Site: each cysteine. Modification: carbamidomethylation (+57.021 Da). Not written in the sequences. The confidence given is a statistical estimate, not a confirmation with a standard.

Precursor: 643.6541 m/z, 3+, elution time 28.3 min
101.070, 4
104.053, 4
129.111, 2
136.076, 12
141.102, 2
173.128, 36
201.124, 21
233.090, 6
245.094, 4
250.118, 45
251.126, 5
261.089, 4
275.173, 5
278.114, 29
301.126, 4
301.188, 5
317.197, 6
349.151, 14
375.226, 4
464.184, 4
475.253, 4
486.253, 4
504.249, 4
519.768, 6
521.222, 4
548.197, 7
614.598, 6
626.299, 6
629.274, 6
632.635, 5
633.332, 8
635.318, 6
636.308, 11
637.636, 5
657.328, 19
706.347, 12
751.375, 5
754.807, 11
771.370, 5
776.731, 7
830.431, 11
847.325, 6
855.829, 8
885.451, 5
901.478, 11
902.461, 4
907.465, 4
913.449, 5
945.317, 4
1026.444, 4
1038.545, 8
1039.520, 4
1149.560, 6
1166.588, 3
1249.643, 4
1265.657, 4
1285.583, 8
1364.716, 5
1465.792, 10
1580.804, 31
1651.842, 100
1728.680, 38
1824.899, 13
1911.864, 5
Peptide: NYADTVVQHAGQAVAEGAK, 0.99
Modifications: none | Elemental formula: C82H129N25O29 | Error: +0.9 ppm | Matched intensity: 54% | Bonds covered: 11 of 18 | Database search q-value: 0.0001 | Neutral mass: 1927.940 Da
Assignments: {"imm. Q": 101.070, "imm. Y": 136.076, "y2-NH3": 201.124, "a2": 250.118, "b2-NH3": 261.089, "y3": 275.173, "b2": 278.114, "b3": 349.151, "b4": 464.184, "y5": 475.253, "y11^2": 519.768, "b5-NH3": 548.197, "y13^2": 633.332, "y9": 830.431, "y10": 901.478, "y11": 1038.545, "y12-NH3": 1149.560, "y12": 1166.588, "y13": 1265.657, "y14": 1364.716, "y15": 1465.792, "y16": 1580.804, "y17": 1651.842}

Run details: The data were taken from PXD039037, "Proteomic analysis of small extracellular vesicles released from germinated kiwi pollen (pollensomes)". The material is from Actinidia chinensis. Cleaved with trypsin. Instrument for these spectra: TripleTOF 6600.